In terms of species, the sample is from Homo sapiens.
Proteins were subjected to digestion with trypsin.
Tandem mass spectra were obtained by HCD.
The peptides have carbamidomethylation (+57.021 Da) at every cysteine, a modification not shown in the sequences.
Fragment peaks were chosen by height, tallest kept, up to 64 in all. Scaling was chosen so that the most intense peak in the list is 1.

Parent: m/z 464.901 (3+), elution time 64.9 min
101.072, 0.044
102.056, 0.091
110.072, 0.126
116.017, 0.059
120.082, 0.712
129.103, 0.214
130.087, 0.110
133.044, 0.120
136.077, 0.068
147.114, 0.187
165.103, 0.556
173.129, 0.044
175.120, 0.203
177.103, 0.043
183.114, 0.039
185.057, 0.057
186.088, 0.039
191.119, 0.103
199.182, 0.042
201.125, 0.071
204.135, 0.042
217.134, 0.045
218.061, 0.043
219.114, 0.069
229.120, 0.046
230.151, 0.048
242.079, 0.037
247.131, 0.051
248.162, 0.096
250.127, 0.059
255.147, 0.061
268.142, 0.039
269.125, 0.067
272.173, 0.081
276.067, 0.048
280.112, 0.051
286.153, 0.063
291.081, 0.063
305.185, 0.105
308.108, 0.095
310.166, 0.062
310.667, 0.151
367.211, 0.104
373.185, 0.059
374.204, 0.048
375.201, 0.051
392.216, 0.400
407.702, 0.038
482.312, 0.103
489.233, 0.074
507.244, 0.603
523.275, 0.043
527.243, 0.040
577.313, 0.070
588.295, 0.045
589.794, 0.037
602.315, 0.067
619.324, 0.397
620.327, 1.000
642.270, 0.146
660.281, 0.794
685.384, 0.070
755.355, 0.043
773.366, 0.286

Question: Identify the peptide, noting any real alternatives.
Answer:
1. ERVCN(+0.98)LIDSGTK (confidence 99%)

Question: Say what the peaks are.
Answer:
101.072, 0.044 ?
102.056, 0.091 a1+
110.072, 0.126 ?
116.017, 0.059 ?
120.082, 0.712 ?
129.103, 0.214 y1-H2O+
130.087, 0.110 y1-NH3+
133.044, 0.120 Imm-C(cam)
136.077, 0.068 ?
147.114, 0.187 y1+
165.103, 0.556 ?
173.129, 0.044 ?
175.120, 0.203 ?
177.103, 0.043 ?
183.114, 0.039 ?
185.057, 0.057 ?
186.088, 0.039 ?
191.119, 0.103 ?
199.182, 0.042 ?
201.125, 0.071 N(+0.98)L-CO internal
204.135, 0.042 ?
217.134, 0.045 ?
218.061, 0.043 ?
219.114, 0.069 ?
229.120, 0.046 N(+0.98)L internal
230.151, 0.048 y2-H2O+
242.079, 0.037 ?
247.131, 0.051 ?
248.162, 0.096 y2+
250.127, 0.059 ?
255.147, 0.061 ?
268.142, 0.039 b2-H2O+
269.125, 0.067 b2-NH3+
272.173, 0.081 ?
276.067, 0.048 CN(+0.98) internal
280.112, 0.051 ?
286.153, 0.063 b2+
291.081, 0.063 ?
305.185, 0.105 y3+
308.108, 0.095 ?
310.166, 0.062 ?
310.667, 0.151 y6++
367.211, 0.104 y7++
373.185, 0.059 ?
374.204, 0.048 y4-H2O+
375.201, 0.051 ?
392.216, 0.400 y4+
407.702, 0.038 ?
482.312, 0.103 ?
489.233, 0.074 y5-H2O+
507.244, 0.603 y5+
523.275, 0.043 ?
527.243, 0.040 b4-H2O+
577.313, 0.070 ?
588.295, 0.045 ?
589.794, 0.037 ?
602.315, 0.067 y6-H2O+
619.324, 0.397 ?
620.327, 1.000 y6+
642.270, 0.146 b5-H2O+
660.281, 0.794 b5+
685.384, 0.070 ?
755.355, 0.043 b6-H2O+
773.366, 0.286 b6+

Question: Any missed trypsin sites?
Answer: 1: after R2.

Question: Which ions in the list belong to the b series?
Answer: b2, b5 and b6.